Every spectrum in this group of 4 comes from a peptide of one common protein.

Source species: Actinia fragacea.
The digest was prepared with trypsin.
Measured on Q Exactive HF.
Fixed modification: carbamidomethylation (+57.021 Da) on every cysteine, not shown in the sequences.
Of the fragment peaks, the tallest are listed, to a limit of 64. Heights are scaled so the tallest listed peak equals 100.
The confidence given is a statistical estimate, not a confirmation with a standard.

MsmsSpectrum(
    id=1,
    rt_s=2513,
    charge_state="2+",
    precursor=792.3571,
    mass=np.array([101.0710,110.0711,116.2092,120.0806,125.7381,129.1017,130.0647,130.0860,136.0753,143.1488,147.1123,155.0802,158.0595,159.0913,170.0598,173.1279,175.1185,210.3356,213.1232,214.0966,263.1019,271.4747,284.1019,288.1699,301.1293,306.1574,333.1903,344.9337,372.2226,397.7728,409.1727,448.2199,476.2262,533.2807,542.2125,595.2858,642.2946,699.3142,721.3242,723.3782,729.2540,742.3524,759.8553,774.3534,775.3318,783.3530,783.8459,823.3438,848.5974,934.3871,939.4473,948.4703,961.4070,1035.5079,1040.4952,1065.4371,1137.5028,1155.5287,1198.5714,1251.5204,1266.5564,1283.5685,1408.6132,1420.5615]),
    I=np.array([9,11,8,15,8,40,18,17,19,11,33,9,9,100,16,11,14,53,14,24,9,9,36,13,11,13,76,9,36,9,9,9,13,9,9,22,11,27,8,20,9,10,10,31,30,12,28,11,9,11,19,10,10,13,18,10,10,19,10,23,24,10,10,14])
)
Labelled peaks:
101.07  Q immonium
120.08  F immonium
129.10  y1-H2O
130.09  y1-NH3
147.11  y1
159.09  W immonium
263.10  internal FD
284.10  b2-NH3
301.13  b2
333.19  y2
448.22  y3
595.29  y4
642.29  y10++
699.31  y11++
723.38  y5
783.35  precursor-H2O++
783.85  precursor-NH3++
939.45  y7
1040.50  y8
1137.50  y9-H2O
1155.53  y9
1251.52  b10
1266.56  y10-NH3
1283.57  y10
1420.56  b11-NH3
Peptide candidates:
1. WNQDTTDKFDWK - 99%

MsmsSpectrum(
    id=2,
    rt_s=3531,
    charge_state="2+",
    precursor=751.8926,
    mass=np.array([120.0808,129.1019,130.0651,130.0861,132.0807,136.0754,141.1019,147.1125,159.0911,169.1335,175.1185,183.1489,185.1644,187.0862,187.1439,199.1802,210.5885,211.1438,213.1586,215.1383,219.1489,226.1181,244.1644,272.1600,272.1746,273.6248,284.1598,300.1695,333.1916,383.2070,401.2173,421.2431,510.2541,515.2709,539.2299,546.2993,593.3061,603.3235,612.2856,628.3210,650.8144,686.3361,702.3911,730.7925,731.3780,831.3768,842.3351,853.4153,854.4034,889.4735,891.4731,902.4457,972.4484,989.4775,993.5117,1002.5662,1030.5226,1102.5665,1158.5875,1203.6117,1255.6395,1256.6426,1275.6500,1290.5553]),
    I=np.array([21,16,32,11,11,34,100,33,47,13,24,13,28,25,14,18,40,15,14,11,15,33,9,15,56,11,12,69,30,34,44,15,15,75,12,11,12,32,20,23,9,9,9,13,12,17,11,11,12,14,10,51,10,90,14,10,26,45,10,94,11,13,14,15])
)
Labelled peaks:
129.10  y1-H2O
130.09  y1-NH3
147.11  y1
159.09  W immonium
187.14  internal TL-CO
215.14  internal TL
272.17  a2
300.17  b2
333.19  y2
383.21  b3-H2O
401.22  b3
546.30  y4
593.31  y11-H2O++
603.32  y5
686.34  y12-H2O++
731.38  y6
902.45  y8
972.45  y9-NH3
989.48  y9
1102.57  y10
1203.61  y11
Peptide candidates:
1. IWTLSGNQGNVWK - 99%

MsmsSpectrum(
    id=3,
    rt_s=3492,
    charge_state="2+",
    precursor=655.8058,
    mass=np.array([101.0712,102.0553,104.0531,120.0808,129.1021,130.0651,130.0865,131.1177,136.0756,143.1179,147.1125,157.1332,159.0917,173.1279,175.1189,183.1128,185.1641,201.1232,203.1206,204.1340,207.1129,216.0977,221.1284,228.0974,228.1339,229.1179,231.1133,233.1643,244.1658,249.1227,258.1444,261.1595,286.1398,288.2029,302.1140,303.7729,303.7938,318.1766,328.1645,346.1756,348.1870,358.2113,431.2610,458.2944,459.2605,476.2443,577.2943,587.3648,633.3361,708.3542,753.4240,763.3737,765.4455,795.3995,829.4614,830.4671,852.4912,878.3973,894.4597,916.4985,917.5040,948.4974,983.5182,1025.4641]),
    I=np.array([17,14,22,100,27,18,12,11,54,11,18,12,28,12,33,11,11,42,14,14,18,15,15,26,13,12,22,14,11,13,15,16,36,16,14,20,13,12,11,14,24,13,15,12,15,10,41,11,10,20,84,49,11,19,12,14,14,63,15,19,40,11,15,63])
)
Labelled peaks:
101.07  Q immonium
120.08  F immonium
129.10  y1-H2O
130.09  y1-NH3
147.11  y1
159.09  W immonium
204.13  y2
258.14  a3
286.14  b3
348.19  y4
476.24  y5
577.29  y6
763.37  y7
878.40  y8
1025.46  y9
Peptide candidates:
1. GDIFDWTQGSGK - 99%
Probably mixed in: TPFLVPSPVPTR, 2+, precursor 655.88. Ions: y1 175.12, b3 346.18, b4 459.26, y7 753.42, y8 852.49

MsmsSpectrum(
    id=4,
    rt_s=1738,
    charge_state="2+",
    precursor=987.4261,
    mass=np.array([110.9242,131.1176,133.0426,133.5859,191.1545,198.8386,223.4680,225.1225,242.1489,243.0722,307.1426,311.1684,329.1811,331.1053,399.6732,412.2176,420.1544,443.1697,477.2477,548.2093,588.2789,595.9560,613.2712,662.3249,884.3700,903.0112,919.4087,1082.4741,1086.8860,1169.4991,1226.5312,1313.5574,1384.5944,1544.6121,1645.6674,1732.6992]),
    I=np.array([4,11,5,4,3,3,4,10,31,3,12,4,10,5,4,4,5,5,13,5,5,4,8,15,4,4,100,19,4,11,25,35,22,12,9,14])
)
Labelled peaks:
133.04  C(cam) immonium
225.12  b2-NH3
242.15  b2
307.14  y2
311.17  b3-H2O
329.18  b3
412.22  b4-H2O
420.15  internal STCA
443.17  internal PCGQ
477.25  y4
588.28  y5-NH3
613.27  internal PCGQGI
662.32  y6
919.41  y8
1082.47  y9
1169.50  y10
1226.53  y11
1313.56  y12
1384.59  y13
1544.61  y14
1645.67  y15
1732.70  y16
Peptide candidates:
1. IQSTCASGSYPCGQGICK - 99%

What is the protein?
MAM and LDL-receptor class A domain-containing protein 2-like (LOC116297172, A0A6P8I808, Actinia tenebrosa).